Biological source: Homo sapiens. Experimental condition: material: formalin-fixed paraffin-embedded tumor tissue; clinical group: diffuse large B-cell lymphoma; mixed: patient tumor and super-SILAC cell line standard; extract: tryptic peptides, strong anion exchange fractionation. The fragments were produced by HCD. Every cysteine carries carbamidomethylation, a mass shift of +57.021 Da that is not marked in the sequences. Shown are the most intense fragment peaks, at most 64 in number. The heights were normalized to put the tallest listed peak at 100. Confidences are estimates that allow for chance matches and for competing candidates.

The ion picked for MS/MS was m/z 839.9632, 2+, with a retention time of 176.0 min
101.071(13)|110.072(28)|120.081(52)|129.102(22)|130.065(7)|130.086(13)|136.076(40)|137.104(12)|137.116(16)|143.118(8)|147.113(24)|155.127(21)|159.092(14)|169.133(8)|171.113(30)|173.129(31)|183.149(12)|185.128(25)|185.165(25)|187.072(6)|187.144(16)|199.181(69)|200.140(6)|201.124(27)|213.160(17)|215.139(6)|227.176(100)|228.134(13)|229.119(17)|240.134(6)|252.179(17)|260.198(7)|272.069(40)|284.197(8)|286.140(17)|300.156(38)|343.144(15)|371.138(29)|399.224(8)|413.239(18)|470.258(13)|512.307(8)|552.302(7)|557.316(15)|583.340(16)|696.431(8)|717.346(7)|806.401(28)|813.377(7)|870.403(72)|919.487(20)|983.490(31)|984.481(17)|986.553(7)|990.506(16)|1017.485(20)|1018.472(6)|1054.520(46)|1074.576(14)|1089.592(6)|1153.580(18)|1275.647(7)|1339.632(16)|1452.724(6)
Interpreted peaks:
227.176 → b2
870.403 → y7
199.181 → a2
1054.520 → y9
136.076 → immonium Y
300.156 → LGE internal
983.490 → y8
806.401 → y7-CH4SO
147.113 → y1
129.102 → y1-H2O
919.487 → y8-CH4SO
413.239 → LLGE internal
1153.580 → y10
286.140 → GEV internal
1339.632 → y12
130.086 → y1-NH3
284.197 → LLG internal
399.224 → LGEV internal
696.431 → b7
813.377 → y6
260.198 → y2
552.302 → y4
1452.724 → y13
1089.592 → y10-CH4SO
Putative peptide: ILLGEVALGNM[+15.9949]YELK
Est. probability: 0.99
Mods: oxidation on M11 | Formula: C76H127N17O23S | Calculated monoisotopic mass: 1677.9011 Da | Precursor mass error: +6.4 ppm | Taxon: Homo sapiens | Measured neutral mass: 1677.912 Da | Order not fixed by the main ion series: G4-E5, N10-M11, Y12-E13